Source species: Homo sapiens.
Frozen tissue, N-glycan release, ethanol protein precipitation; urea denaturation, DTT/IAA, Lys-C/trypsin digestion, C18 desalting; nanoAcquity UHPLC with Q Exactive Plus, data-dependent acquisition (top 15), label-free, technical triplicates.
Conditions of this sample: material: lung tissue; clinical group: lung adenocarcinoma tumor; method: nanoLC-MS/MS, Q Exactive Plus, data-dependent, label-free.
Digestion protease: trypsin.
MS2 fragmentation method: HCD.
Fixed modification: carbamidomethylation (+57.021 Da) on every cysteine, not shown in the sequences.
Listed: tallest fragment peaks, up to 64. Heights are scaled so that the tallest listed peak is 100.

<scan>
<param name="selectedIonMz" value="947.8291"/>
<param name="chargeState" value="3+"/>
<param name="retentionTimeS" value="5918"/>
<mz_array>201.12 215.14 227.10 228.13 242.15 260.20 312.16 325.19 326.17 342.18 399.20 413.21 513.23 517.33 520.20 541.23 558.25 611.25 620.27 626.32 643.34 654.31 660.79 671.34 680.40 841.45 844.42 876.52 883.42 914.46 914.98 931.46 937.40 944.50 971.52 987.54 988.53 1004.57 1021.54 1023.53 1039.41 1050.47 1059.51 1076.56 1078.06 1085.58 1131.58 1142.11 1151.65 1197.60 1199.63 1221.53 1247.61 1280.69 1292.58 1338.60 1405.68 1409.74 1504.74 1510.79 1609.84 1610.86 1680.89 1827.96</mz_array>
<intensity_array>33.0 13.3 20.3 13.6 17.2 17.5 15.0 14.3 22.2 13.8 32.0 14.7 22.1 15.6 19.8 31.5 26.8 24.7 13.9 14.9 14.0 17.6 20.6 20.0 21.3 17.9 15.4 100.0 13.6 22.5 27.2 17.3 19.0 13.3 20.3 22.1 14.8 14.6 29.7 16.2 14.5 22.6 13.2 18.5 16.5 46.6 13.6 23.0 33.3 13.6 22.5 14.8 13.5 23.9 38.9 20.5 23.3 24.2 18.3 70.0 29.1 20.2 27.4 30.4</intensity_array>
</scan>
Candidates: {"LSENNIQTIFAVTEEFQPVYKELK as its M+1 isotope": 0.90}
Chemical formula: C130H202N30O41; Protein match: Integrin beta-1 (ITGB1, P05556); Protein positions: 326-349; Taxon: Homo sapiens; Neutral mass: 2840.465 Da (M+1 peak); Residues the ladder does not order: L1-S2, E3-N5, T8-I9, P18-V19, K21-E22, L23-K24
Marked peaks: y7+ (876.52) | y12+ (1510.79) | y18++ (1085.58) | y9+ (1151.65) | b2+ (201.12) | b5-NH3+ (541.23) | y15+ (1827.96) | y17++ (1021.54) | y13+ (1609.84) | y14+ (1680.89) | b5+ (558.25) | y11+ (1409.74) | y10+ (1280.69) | y19++ (1142.11) | y8-NH3+ (987.54) | y5+ (680.40) | b6+ (671.34) | y18-H2O++ (1076.56) | b6-NH3+ (654.31) | y2+ (260.20) | int. IQ (242.15) | y4+ (517.33) | b3-H2O+ (312.16) | y8+ (1004.57) | int. QPV (325.19) | a6+ (643.34) | int. NNI (342.18) | b8-NH3+ (883.42) | int. NI (228.13) | int. TI (215.14)